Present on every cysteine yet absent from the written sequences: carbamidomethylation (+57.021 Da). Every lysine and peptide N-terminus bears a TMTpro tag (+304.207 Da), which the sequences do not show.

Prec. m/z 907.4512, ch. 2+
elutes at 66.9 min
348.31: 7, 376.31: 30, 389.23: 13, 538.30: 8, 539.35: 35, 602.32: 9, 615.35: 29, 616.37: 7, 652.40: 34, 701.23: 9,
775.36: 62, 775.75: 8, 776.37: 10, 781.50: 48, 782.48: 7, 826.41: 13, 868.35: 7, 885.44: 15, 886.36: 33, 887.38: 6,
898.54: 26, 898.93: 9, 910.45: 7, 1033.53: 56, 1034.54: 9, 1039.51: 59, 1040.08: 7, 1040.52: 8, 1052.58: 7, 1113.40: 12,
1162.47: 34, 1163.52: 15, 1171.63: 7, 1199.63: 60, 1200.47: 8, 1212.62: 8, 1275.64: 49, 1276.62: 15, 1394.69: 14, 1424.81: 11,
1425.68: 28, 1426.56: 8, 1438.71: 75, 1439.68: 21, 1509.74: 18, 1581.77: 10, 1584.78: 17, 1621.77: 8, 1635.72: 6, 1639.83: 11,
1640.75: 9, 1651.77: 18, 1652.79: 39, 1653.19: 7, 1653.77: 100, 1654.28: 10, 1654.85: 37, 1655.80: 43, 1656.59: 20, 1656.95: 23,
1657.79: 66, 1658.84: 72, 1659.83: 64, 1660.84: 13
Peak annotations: y3+ +TLR at 389.23, y5+ +PE at 615.35, y6+ +C at 775.36, y8+ +EE at 1033.53, y9+ +E at 1162.47, y10+ +L at 1275.64, y11+ +Y at 1438.71, b1+ +A at 376.31, b2+ +Y at 539.35, b3+ +L at 652.40, b4+ +E at 781.50, b5+ +E at 910.45, b6+ +E at 1039.51, b7+ +C at 1199.63, b9+ +PE at 1425.68, b11+ +TL at 1639.83, b11-H2O+ at 1621.77, a1+ at 348.31, a7+ at 1171.63, p-H2O++ at 898.54, y5+ isotope at 616.37, b4+ isotope at 782.48, y8+ isotope at 1034.54, y9+ isotope at 1163.52, b7+ isotope at 1200.47, y10+ isotope at 1276.62, b9+ isotope at 1426.56, y11+ isotope at 1439.68, b11+ isotope at 1640.75
Sequences that fit:
#1 AYLEEECPETLR - 0.99
Mods: only the fixed ones
Chemical formula: C72[13C]7H125N17[15N]2O27S
Calculated monoisotopic mass: 1812.8889 Da
Mass error: -0.6 ppm
Matched intensity: 50%
Bond coverage: 9 of 11
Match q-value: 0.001
Neutral mass: 1812.888 Da
Stretches of unproven order: P8-E9, T10-L11

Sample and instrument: Sample from Macaca mulatta. Experimental condition: run type: fraction series; material: seminal fluid; mixed conditions: pre-THC, moderate THC, heavy THC and post-discontinuation samples plus pooled reference. The protease used was trypsin. Instrument used: Orbitrap Fusion. Fragment tolerance: 0.5 m/z.